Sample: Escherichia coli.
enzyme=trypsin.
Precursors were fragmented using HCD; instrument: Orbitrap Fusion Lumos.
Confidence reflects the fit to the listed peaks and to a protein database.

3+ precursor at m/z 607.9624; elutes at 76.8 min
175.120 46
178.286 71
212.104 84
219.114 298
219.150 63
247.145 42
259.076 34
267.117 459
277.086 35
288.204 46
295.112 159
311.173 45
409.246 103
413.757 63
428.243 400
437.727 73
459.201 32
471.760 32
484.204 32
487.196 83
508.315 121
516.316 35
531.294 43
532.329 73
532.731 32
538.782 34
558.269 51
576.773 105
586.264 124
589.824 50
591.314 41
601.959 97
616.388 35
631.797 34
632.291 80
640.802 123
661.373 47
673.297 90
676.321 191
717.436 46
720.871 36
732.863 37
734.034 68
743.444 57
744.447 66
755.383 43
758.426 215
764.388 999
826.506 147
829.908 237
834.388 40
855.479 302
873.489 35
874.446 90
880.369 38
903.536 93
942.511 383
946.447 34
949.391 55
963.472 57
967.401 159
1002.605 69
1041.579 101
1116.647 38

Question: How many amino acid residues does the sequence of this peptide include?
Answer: Peptide length = 15 residues.

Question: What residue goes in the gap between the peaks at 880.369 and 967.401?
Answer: They sit 87.032 apart, and that matches serine (S) (residue mass 87.032).

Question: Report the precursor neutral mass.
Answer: The m/z less the proton mass (1.00728), all multiplied by 3, is 1820.865 Da.

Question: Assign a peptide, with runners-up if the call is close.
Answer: YMSFDHVSPPEMLLR
Estimated probability: 0.99

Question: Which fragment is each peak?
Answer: y1+ = 175.120; y2+ = 288.204; y4+ = 532.329; y5+ = 661.373; y6+ = 758.426; y7+ = 855.479; y7++ = 428.243; y8+ = 942.511; y8++ = 471.760; y9+ = 1041.579; y10++ = 589.824; y12++ = 720.871; y13++ = 764.388; y14++ = 829.908; b2+ = 295.112; b7+ = 880.369; b8+ = 967.401; b8++ = 484.204; b9++ = 532.731; y13-H2O++ = 755.383; b8-H2O+ = 949.391; a2+ = 267.117; p-H2O+++ = 601.959; internal SFDH = 487.196

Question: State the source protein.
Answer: Uncharacterized HTH-type transcriptional regulator YdfH (ydfH, P0ACM3), residues 168 to 182.

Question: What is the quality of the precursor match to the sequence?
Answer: A theoretical m/z of 607.9603 puts the error at +3.5 ppm.

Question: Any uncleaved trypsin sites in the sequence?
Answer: Count: 0.

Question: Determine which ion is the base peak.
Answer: That's y13++ at m/z 764.388, in other words the last 13 residues (SFDHVSPPEMLLR), charge 2+.